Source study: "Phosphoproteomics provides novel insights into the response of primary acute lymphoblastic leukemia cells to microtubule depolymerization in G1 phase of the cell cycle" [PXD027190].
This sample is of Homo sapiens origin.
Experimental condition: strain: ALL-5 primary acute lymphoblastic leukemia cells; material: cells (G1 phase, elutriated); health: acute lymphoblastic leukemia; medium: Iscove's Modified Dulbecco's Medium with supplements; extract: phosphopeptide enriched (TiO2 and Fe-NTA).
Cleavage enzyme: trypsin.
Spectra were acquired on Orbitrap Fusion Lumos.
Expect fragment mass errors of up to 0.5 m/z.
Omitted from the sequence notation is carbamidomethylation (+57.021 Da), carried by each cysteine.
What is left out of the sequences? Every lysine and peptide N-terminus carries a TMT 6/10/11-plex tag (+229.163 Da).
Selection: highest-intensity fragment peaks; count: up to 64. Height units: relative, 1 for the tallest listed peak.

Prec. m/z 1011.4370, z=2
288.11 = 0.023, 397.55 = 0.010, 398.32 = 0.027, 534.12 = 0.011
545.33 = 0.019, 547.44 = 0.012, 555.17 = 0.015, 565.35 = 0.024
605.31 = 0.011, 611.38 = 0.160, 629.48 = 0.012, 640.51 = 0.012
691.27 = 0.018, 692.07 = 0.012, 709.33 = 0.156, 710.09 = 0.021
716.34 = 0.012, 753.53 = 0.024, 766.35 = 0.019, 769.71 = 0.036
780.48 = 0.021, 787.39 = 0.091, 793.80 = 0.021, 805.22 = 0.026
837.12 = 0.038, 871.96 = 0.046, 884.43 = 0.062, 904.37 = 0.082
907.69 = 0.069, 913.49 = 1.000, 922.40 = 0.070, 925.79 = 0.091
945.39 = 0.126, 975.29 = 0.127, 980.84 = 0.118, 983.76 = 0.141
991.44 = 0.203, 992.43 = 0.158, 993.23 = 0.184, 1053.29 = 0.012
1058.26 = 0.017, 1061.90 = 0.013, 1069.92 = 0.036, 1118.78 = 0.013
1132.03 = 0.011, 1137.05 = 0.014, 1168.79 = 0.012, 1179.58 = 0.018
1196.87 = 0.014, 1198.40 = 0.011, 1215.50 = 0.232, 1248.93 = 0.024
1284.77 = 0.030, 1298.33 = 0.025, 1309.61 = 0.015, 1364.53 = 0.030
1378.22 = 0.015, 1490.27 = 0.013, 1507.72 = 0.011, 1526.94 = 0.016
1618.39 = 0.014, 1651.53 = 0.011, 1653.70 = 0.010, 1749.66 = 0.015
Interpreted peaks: y2 (288.11); y4 (545.33); y6 (787.39); y10 (1215.50); b6 (904.37); y7-H2O (884.43); y11-H3PO4 (1284.77); b2-H3PO4 (398.32); b3-H2O (565.35); b5-H3PO4 (709.33); b12-H3PO4 (1507.72)
Best hit: S(ph)VSGS(ph)PESDELQELR 75% / S(ph)VS(ph)GSPESDELQELR 10% / SVS(ph)GS(ph)PESDELQELR 10%
Measured neutral mass: 2020.859 Da